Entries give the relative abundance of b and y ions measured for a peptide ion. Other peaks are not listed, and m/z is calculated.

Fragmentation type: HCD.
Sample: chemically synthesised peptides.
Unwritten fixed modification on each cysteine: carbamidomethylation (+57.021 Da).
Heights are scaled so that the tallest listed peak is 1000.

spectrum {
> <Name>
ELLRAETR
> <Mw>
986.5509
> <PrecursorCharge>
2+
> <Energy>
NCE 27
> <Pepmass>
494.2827
175.119  110 = y1;
243.134  40 = b2;
276.167  1000 = y2;
373.219  20 = y6(2+);
405.209  30 = y3;
429.761  260 = y7(2+);
476.246  110 = y4;
512.319  40 = b4;
583.356  30 = b5;
712.399  800 = b6;
813.446  70 = b7
}

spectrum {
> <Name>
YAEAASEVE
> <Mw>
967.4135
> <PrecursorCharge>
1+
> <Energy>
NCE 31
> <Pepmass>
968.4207
235.108  810 = b2;
247.129  400 = y2;
364.150  970 = b3;
435.187  1000 = b4;
506.225  520 = b5;
593.257  310 = b6;
605.278  110 = y6;
722.299  340 = b7;
821.368  110 = b8
}

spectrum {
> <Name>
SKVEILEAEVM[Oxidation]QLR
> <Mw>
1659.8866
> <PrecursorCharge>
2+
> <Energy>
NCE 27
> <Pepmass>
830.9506
175.119  205 = y1;
216.134  534 = b2;
288.203  80 = y2;
315.203  386 = b3;
416.262  136 = y3;
444.245  307 = b4;
557.329  591 = b5;
563.297  205 = y4;
609.332  125 = y10(2+);
662.365  227 = y5;
670.413  409 = b6;
791.408  420 = y6;
799.456  830 = b7;
862.445  614 = y7;
870.493  182 = b8;
991.488  795 = y8;
999.536  125 = b9;
1098.604  68 = b10;
1104.572  1000 = y9;
1217.656  364 = y10;
1346.698  523 = y11;
1445.767  341 = y12
}

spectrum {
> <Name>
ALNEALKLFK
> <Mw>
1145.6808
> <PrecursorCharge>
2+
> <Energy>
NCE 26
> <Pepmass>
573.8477
147.113  200 = y1;
185.128  350 = b2;
294.181  140 = y2;
299.171  140 = b3;
407.265  130 = y3;
424.766  20 = y7(2+);
428.214  100 = b4;
481.787  920 = y8(2+);
499.251  100 = b5;
535.360  140 = y4;
538.329  340 = y9(2+);
612.335  60 = b6;
648.444  190 = y5;
719.481  380 = y6;
740.430  30 = b7;
848.524  300 = y7;
853.514  170 = b8;
962.567  1000 = y8;
1000.583  170 = b9
}

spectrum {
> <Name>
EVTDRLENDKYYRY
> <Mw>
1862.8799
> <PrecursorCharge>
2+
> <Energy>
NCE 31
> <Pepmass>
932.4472
710.354  875 = y10(2+);
792.404  1000 = y5;
841.910  625 = b13(2+);
867.926  250 = y13(2+);
1072.491  750 = b9
}

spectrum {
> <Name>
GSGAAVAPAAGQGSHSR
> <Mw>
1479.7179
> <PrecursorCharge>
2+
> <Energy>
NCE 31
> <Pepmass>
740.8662
175.119  20 = y1;
273.119  60 = b4;
344.156  210 = b5;
399.210  20 = y3;
443.225  110 = b6;
484.239  130 = y10(2+);
514.262  110 = b7;
519.757  120 = y11(2+);
543.263  40 = y5;
569.292  30 = y12(2+);
728.343  70 = y7;
799.381  60 = y8;
870.418  30 = y9;
967.470  1000 = y10;
1038.508  460 = y11;
1137.576  130 = y12;
1208.613  30 = y13
}

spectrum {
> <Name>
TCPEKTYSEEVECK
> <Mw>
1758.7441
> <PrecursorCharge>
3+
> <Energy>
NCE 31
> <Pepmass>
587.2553
147.113  60 = y1;
262.086  360 = b2;
307.143  170 = y2;
436.186  60 = y3;
535.254  80 = y4;
636.792  170 = y10(2+);
664.297  70 = y5;
701.314  50 = y11(2+);
749.840  1000 = y12(2+);
793.340  50 = y6;
829.855  20 = y13(2+);
880.387  150 = b7;
1043.435  130 = y8;
1144.483  170 = y9;
1272.578  50 = y10
}

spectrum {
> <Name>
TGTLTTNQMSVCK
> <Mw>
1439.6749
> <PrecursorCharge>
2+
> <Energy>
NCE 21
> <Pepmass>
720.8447
147.113  120 = y1;
260.124  200 = b3;
307.143  360 = y2;
373.208  240 = b4;
406.212  160 = y3;
474.256  80 = b5;
493.244  400 = y4;
591.286  160 = y10(2+);
624.284  240 = y5;
641.810  160 = y11(2+);
866.386  480 = y7;
948.445  200 = b9;
967.434  600 = y8;
1068.481  1000 = y9;
1181.565  200 = y10
}

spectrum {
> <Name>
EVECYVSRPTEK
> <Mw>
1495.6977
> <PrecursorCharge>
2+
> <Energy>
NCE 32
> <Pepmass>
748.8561
147.113  190 = y1;
229.118  450 = b2;
276.155  90 = y2;
358.161  170 = b3;
377.203  40 = y3;
408.732  10 = y7(2+);
474.256  380 = y4;
490.264  50 = y8(2+);
518.192  80 = b4;
570.279  430 = y9(2+);
630.357  230 = y5;
634.801  700 = y10(2+);
675.803  10 = b11(2+);
681.255  70 = b5;
684.335  180 = y11(2+);
717.389  1000 = y6;
780.323  30 = b6;
816.457  890 = y7;
979.521  850 = y8;
1023.456  200 = b8;
1139.551  720 = y9;
1221.557  50 = b10;
1268.594  630 = y10;
1350.599  120 = b11;
1367.662  20 = y11
}

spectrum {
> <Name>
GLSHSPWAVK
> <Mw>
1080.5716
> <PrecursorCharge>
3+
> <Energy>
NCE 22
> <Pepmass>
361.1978
147.113  130 = y1;
171.113  120 = b2;
246.181  50 = y2;
300.679  30 = y5(2+);
317.218  160 = y3;
383.188  30 = b7(2+);
412.724  80 = y7(2+);
456.240  1000 = y8(2+);
482.236  20 = b5;
503.298  60 = y4;
512.782  20 = y9(2+);
579.289  10 = b6;
600.350  100 = y5;
687.382  210 = y6;
765.368  40 = b7
}